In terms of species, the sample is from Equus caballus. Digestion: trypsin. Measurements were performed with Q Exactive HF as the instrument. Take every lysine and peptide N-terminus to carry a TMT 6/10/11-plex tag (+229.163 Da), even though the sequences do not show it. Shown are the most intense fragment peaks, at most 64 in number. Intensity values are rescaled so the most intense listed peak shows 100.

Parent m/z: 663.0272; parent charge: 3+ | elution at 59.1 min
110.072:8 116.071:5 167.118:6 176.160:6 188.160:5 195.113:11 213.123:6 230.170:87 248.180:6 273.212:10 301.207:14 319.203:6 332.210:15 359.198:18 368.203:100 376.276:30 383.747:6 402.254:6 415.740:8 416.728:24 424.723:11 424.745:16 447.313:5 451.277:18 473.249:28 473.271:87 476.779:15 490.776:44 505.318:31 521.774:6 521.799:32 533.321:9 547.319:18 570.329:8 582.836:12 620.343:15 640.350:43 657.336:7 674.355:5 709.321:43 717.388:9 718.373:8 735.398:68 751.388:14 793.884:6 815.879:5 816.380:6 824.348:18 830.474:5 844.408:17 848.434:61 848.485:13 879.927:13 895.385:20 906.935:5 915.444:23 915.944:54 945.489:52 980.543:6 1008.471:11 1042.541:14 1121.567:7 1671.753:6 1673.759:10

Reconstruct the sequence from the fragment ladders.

Precursor record: m/z 663.0272 | charge 3+ | neutral mass 1986.060 Da.

y series, C-terminal residue first, counted from water plus a proton (19.018):
y1 376.276: +357.258 = K(+229.16)
y2 505.318: +129.042 = E
y3 620.343: +115.025 = D
y4 751.388: +131.045 = M
y5 848.434: +97.046 = P
y6 945.489: +97.055 = P
y7 1042.541: +97.052 = P
From: last y ion; to: whole peptide (MH+); difference: 944.53 = a gap of unknown composition

b ladder, starting at 1.007 for a proton, read from the N-terminus:
b? 735.398: +734.391 = a gap of unknown composition
b? 848.485: +113.087 = L/I

Across the two ladders, b 848.485 to the complement of y 1042.541: 97.05 = P

Putting the steps together: <734.391>LPPPPMDEK. This is not a full sequence. Mass does not tell L from I, so L stands for either.

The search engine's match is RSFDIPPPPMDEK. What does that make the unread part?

734.391 = [TMT6plex]-RSFD (calculated 734.391)
Whole peptide: calculated 1986.065 Da, measured 1986.060.

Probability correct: 99%
Interpreted peaks: 368.20 -> b4^2+, 473.27 -> b6^2+, 230.17 -> cleaved tag, 735.40 -> b4, 848.43 -> y5, 945.49 -> y6, 521.80 -> b7^2+, 505.32 -> y2, 376.28 -> y1, 473.25 -> y6^2+, 359.20 -> b4-H2O^2+, 424.75 -> b5^2+, 620.34 -> y3, 1042.54 -> y7, 751.39 -> y4, 848.49 -> b5, 195.11 -> internal PP, 424.72 -> y5^2+, 717.39 -> b4-H2O, 570.33 -> b8^2+, 415.74 -> b5-H2O^2+, 718.37 -> b4-NH3, 521.77 -> y7^2+, 167.12 -> internal PP-CO, 830.47 -> b5-H2O